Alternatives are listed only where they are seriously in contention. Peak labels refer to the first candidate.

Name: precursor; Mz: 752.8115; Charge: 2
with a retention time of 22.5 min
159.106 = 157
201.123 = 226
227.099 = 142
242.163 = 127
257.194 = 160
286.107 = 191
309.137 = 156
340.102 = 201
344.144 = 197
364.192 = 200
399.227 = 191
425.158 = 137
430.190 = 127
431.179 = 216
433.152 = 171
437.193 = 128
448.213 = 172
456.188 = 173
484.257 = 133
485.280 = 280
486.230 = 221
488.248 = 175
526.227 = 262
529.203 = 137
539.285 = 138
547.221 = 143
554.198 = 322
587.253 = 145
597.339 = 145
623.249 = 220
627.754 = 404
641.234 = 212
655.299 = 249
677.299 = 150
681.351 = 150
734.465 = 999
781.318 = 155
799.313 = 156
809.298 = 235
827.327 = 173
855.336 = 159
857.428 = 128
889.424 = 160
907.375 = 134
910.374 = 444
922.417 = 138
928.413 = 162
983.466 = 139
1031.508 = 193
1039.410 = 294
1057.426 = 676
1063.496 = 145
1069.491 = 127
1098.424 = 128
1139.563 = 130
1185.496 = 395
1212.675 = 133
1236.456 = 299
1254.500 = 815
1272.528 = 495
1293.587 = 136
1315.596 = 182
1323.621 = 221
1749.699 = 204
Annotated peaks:
1254.500 b_10-H2O
1057.426 b_8
1272.528 b_10
910.374 b_7-H2O
627.754 b_10-H2O(2+)
1185.496 b_9
554.198 b_4
1039.410 b_8-H2O
809.298 b_6-H2O
623.249 b_5-H2O
431.179 y_4-NH3
641.234 b_5
827.327 b_6
448.213 y_4
928.413 b_7
677.299 b_11-H2O(2+)
529.203 b_8(2+)
430.190 y_4-H2O
Proposed sequence: DWDHSWTEQSVD, probability 99%
PTMs: none; Chemical formula: C65H85N17O25; Calculated mass: 1503.5903 Da; Bond coverage: 7 of 11; Measured neutral mass: 1503.608 Da; Order taken from the database: D1-H4, V11-D12

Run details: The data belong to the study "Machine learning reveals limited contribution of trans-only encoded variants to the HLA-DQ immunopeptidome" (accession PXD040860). Organism: Homo sapiens. Sample details: run type: fraction series; strain: IHW09075; material: HLA-homozygous B lymphoblastoid cells; medium: RPMI with 15% fetal bovine serum and sodium pyruvate; extract: HLA-DQ-bound peptides (SPVL3 antibody affinity eluate); fraction: RP-HPLC fraction 20. No protease digestion was performed before the peptides were measured. Note that the instrument was TripleTOF 5600.